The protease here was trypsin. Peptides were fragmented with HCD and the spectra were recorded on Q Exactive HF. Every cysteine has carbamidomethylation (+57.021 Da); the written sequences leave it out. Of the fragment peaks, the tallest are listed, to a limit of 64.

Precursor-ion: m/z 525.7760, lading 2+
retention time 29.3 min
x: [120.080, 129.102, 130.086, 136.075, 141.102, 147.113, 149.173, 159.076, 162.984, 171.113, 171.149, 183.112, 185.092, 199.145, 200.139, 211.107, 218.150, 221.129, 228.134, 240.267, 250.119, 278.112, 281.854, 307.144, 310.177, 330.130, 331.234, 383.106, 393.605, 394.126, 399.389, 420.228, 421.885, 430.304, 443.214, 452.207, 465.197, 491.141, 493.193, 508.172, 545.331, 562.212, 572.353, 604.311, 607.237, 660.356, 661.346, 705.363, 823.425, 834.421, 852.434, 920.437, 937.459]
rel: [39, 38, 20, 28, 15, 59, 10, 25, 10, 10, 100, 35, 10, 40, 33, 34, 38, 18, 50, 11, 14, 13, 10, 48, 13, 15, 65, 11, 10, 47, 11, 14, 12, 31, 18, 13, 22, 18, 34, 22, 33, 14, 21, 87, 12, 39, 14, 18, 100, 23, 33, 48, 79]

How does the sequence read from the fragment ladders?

Precursor m/z = 525.7760, charge = 2+, neutral mass = 1049.537 Da.

The y series is read from the C-terminus and starts from water plus a proton (19.018):
y1 147.113: +128.095 = K
y2 218.150: +71.037 = A
y3 331.234: +113.084 = L/I
y4 430.304: +99.070 = V
y5 545.331: +115.027 = D
y6 660.356: +115.025 = D
y7 823.425: +163.069 = Y
y8 937.459: +114.034 = N
MH+ minus the last y ion: 113.09 = L/I

matched_peptide = INYDDVLAK; calculated_mass = 1049.539 Da. These steps cannot tell L from I.

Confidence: confident
Peaks accounted for: 129.10 = y1-H2O | 130.09 = y1-NH3 | 136.08 = imm Y | 147.11 = y1 | 200.14 = a2 | 211.11 = b2-NH3 | 218.15 = y2 | 228.13 = b2 | 250.12 = NY-CO internal | 278.11 = NY internal | 330.13 = DDV internal | 331.23 = y3 | 394.13 = YDD internal | 430.30 = y4 | 443.21 = DDVL internal | 493.19 = YDDV internal | 545.33 = y5 | 660.36 = y6 | 823.43 = y7 | 920.44 = y8-NH3 | 937.46 = y8